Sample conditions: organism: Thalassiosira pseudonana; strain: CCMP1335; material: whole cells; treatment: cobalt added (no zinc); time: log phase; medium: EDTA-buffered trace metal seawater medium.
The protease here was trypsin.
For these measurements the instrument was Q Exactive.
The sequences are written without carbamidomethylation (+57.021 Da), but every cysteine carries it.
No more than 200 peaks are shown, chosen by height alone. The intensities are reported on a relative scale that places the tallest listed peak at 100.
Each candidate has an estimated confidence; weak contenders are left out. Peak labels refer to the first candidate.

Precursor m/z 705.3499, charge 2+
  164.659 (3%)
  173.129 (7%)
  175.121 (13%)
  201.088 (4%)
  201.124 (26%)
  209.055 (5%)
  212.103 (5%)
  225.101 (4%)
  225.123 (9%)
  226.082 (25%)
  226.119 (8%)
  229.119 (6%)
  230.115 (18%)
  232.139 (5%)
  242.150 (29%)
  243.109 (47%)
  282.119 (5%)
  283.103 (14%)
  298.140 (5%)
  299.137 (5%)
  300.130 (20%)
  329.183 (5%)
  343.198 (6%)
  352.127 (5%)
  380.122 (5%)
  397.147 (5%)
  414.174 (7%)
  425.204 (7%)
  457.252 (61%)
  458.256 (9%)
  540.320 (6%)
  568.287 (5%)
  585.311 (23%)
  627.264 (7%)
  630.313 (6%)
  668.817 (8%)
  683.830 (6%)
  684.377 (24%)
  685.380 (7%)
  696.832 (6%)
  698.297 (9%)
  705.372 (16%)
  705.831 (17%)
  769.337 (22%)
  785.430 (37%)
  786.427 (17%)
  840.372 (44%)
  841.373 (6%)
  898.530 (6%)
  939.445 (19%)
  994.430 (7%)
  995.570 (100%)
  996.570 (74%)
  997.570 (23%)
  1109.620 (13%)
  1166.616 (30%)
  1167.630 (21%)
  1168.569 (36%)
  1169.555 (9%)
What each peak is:
| m/z | ion |
|---|---|
| 425.204 | y3 |
| 627.264 | y5 |
| 698.297 | y6 |
| 769.337 | y7 |
| 840.372 | y8 |
| 939.445 | y9 |
| 242.150 | b2 |
| 343.198 | b3 |
| 225.123 | b2-NH3 |
| 696.832 | precursor-NH3 2+ |
| 212.103 | internal-AAS-H2O |
| 230.115 | internal-AAS |
| 329.183 | internal-TQV |
| 841.373 | y8 iso1 |
Assignment: IQTQVAAASDYDK 99%
Modified residues: none
Elemental formula: C60H96N16O23
Theoretical neutral mass: 1408.6834 Da
Error: +1.3 ppm
Backbone bonds with an ion: 8 of 12
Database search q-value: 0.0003
Protein match: peptide-methionine (S)-S-oxide reductase (MSA1, B8BYR2)
Order not fixed by the main ion series: I1-Q2, S9-D10, Y11-K13